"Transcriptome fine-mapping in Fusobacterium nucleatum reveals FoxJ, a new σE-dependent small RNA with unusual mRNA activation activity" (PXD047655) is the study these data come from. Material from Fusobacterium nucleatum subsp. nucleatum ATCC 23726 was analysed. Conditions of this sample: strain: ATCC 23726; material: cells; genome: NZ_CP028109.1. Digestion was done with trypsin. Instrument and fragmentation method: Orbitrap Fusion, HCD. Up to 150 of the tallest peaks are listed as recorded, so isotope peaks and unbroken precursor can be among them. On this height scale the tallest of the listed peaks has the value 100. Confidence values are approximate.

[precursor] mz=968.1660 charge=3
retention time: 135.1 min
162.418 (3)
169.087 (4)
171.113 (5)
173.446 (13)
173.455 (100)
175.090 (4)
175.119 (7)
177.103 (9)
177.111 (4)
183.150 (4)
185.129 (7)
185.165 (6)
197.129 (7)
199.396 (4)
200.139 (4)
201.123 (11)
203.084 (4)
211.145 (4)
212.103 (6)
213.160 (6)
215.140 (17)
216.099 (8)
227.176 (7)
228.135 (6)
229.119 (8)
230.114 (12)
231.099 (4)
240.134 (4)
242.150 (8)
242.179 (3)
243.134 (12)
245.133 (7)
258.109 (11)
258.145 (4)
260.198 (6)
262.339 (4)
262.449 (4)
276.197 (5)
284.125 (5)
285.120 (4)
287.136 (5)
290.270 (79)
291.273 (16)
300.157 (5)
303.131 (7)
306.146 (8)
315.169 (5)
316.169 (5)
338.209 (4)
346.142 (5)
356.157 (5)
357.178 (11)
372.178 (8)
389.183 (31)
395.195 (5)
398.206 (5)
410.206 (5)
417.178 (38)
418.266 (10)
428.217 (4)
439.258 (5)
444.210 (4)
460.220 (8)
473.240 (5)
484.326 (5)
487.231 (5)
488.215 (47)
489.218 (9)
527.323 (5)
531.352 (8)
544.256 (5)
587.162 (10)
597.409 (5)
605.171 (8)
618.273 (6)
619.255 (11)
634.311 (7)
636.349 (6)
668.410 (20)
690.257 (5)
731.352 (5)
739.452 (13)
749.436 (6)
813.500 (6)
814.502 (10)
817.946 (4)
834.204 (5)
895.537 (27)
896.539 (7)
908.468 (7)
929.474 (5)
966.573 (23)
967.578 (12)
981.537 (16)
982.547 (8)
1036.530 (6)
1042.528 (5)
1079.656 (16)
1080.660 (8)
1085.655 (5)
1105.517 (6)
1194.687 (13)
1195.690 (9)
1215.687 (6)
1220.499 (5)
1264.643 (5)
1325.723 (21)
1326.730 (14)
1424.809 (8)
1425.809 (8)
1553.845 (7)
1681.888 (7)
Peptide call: QTGFAMLATNSVQEVMDLAGVAHLSALK (near certain, 99%)
PTMs: none
Bond coverage: 14 of 27
Organism: Fusobacterium nucleatum
Neutral mass: 2901.476 Da
Order taken from the database: Q1-T2, F4-V12, L18-A19, G20-V21, S25-A26, L27-K28
Peaks accounted for:
b5-NH3 488.22
b4-NH3 417.18
y9 895.54
y13 1325.72
y6 668.41
y11 1079.66
y13 iso1 1326.73
y7 739.45
y12 1194.69
b2 230.11
b6-NH3 619.26
y4-NH3++ 201.12
int. VQE 357.18
y4 418.27
y12 iso1 1195.69
b5-NH3 iso1 489.22
int. TGF 306.15
y5 531.35
y14 iso1 1425.81
y14 1424.81
y11 iso1 1080.66
int. LAG 242.15
y15 1553.85
int. TNS 303.13
y9 iso1 896.54
y16 1681.89
int. AGV 228.14
b2-H2O 212.10
y2 260.20
b6-H2O 618.27
int. VMD 346.14
int. SVQ 315.17
b7-H2O 731.35
int. DLA 300.16
int. AML 316.17
b5-H2O 487.23
b3 287.14
int. TNS-H2O 285.12
int. SVQE 444.21